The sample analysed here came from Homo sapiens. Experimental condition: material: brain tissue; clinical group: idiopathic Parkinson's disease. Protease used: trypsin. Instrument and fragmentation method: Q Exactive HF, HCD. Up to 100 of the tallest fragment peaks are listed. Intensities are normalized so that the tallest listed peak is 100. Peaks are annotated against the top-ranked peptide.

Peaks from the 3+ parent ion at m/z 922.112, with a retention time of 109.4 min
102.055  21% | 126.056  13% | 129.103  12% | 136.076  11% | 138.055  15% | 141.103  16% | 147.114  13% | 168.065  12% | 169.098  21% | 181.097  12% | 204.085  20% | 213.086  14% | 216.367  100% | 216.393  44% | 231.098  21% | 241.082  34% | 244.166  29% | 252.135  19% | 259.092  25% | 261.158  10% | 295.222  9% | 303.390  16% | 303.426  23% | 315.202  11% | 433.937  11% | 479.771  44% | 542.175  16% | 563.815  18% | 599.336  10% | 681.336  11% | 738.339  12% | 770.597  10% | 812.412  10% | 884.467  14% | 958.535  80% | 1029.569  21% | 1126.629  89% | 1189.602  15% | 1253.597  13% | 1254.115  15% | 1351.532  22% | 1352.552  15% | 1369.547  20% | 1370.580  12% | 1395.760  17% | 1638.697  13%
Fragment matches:
y1 147.114
y2 244.166
y3 315.202
y9 958.535
y9++ 479.771
y10 1029.569
y11 1126.629
y11++ 563.815
y12++ 599.336
y14 1395.760
y25++ 1253.597
b2 259.092
b13 1369.547
b16 1638.697
y1-H2O 129.103
b2-H2O 241.082
b5-H2O 542.175
b13-H2O 1351.532
a1 102.055
a2 231.098
AP-CO internal 141.103
AP internal 169.098
LF internal 261.158
Possible identities:
#1 EEEGDEGGQTHLSPTAPAPSAQLFAPK | 90%
Modified residues: none | Formula: C119H182N32O44 | Monoisotopic mass: 2763.2988 Da | Bonds covered: 9 of 26 | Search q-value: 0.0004 | Order taken from the database: E3-S13, P14-T15, P19-F24